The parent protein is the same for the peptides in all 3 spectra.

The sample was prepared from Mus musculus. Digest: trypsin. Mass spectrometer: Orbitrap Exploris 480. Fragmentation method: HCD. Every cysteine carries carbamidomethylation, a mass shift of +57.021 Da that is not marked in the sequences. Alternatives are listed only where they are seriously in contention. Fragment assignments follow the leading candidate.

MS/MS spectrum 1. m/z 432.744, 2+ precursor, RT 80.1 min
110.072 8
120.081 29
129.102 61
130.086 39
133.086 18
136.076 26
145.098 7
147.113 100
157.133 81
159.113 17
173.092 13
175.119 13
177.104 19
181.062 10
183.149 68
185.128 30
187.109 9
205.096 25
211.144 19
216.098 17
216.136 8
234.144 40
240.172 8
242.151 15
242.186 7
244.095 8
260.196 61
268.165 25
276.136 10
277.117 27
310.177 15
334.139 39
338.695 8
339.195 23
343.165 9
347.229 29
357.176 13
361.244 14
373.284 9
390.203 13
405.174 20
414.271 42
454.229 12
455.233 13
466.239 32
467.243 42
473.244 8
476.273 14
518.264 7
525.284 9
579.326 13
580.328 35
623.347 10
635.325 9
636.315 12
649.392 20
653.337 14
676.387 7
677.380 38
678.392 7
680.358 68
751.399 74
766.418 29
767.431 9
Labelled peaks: 120.081 Imm-F | 129.102 y1-H2O | 130.086 y1-NH3 | 147.113 y1 | 157.133 a2 | 185.128 b2 | 216.136 y2-H2O | 234.144 y2 | 242.151 b3 | 276.136 internal AGF | 334.139 internal GFE | 347.229 y3 | 390.203 internal FEL | 405.174 internal AGFE | 476.273 y4 | 518.264 b5 | 623.347 y5 | 680.358 y6 | 751.399 y7
Proposed sequence: LAGFELSK [confident, 99%]

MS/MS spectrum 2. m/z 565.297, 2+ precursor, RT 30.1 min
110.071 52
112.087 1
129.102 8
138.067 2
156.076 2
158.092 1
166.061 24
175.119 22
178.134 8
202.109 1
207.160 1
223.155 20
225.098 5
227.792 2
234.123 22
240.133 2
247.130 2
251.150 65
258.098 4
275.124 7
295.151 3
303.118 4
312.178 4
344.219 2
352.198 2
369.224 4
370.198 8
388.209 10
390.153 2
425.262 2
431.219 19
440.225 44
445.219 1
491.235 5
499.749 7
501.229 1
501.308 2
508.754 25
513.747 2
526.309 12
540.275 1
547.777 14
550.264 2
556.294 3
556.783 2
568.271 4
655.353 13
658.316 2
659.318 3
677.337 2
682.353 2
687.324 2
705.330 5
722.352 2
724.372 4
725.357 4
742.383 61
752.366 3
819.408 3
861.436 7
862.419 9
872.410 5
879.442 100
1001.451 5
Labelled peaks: 110.071 Imm-H | 112.087 Imm-R-NH3 | 158.092 y1-NH3 | 175.119 y1 | 223.155 a2 | 225.098 internal HS | 247.130 internal HH-CO | 251.150 b2 | 275.124 internal HH | 295.151 y2-NH3 | 312.178 y2 | 352.198 internal TLH | 370.198 b3-H2O | 388.209 b3 | 425.262 y3 | 431.219 y7-H2O^2 | 440.225 y7^2 | 499.749 y8-H2O^2 | 508.754 y8^2 | 526.309 y4 | 556.294 precursor-H2O^2 | 556.783 precursor-NH3^2 | 655.353 y5 | 677.337 a6 | 687.324 b6-H2O | 705.330 b6 | 724.372 y6-H2O | 725.357 y6-NH3 | 742.383 y6 | 861.436 y7-H2O | 862.419 y7-NH3 | 879.442 y7
Proposed sequence: LHHSETLHR [confident, 99%]

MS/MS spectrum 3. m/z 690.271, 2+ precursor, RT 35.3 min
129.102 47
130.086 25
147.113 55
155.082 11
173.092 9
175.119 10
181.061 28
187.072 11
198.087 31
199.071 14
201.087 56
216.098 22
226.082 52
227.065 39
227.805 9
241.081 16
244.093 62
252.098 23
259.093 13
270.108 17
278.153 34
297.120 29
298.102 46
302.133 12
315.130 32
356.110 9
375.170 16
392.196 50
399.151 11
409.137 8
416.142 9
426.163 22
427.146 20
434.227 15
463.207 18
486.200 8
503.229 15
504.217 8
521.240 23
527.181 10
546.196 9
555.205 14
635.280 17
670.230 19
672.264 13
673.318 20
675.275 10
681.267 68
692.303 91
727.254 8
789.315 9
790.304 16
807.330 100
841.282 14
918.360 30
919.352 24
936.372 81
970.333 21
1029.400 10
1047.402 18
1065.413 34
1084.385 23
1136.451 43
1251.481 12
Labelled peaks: 129.102 y1-H2O | 130.086 y1-NH3 | 147.113 y1 | 173.092 internal AE-CO | 187.072 internal DA | 201.087 internal AE | 216.098 a2 | 226.082 b2-H2O | 227.065 b2-NH3 | 241.081 internal EE-H2O | 244.093 b2 | 259.093 internal EE | 278.153 y2 | 297.120 b3-H2O | 298.102 b3-NH3 | 315.130 b3 | 375.170 y3-NH3 | 392.196 y3 | 416.142 internal EDGN | 426.163 b4-H2O | 427.146 b4-NH3 | 503.229 y4-H2O | 504.217 y4-NH3 | 521.240 y4 | 555.205 b5-H2O | 635.280 y5 | 670.230 b6-H2O | 675.275 y6-NH3 | 681.267 precursor-H2O^2 | 692.303 y6 | 727.254 b7-H2O | 789.315 y7-H2O | 790.304 y7-NH3 | 807.330 y7 | 918.360 y8-H2O | 919.352 y8-NH3 | 936.372 y8 | 970.333 b9-H2O | 1047.402 y9-H2O | 1065.413 y9 | 1084.385 b10-H2O | 1136.451 y10 | 1251.481 y11
Proposed sequence: QDAEEDGNENMK [confident, 99%]

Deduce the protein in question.
Mixed lineage kinase domain-like protein (Mlkl, Q9D2Y4).

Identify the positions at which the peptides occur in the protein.
QDAEEDGNENMK (138-149), LHHSETLHR (309-317), LAGFELSK (334-341).

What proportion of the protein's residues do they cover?
Covered residues: 29/472 (6%).